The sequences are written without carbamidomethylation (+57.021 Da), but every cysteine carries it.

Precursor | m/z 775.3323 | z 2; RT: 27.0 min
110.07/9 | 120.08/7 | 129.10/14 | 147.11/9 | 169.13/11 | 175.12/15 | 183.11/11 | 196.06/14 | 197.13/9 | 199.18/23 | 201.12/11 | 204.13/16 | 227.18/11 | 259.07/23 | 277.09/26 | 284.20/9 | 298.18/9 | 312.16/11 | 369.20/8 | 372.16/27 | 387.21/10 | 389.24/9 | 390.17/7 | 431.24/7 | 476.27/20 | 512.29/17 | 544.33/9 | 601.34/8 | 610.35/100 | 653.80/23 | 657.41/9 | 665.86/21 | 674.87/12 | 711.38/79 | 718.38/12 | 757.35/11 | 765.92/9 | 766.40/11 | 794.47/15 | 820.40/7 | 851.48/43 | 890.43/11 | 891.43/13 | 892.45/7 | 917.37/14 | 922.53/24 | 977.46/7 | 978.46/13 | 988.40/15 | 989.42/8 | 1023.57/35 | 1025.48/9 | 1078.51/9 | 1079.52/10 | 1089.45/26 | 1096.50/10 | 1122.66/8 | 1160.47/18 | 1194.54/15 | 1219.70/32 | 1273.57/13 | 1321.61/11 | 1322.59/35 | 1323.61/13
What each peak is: immonium F (120.08), y1-H2O (129.10), y1 (147.11), y2 (204.13), b2-H2O (259.07), b2 (277.09), b3-H2O (372.16), b3 (390.17), y6 (757.35), y7 (917.37), y8 (988.40), y9 (1089.45), y10-CH4SO (1096.50), y10 (1160.47), y11 (1273.57)
Leading candidate: EM(ox)LATACQM(ox)FMGK - 50%; else EM(ox)LATACQMFM(ox)GK - 50%
From protein: Flotillin (flot1b, A0A8D3CFD5) | Location: 79-91

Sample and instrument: Taxon: Scophthalmus maximus. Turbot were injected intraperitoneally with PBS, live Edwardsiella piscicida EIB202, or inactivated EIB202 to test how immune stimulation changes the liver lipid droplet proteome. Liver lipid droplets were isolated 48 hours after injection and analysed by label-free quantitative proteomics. Sample details: material: liver lipid droplets; time: 48 hours post-injection; treatment: PBS injection (control). Proteins were digested with trypsin. Acquired on Q Exactive HF with HCD.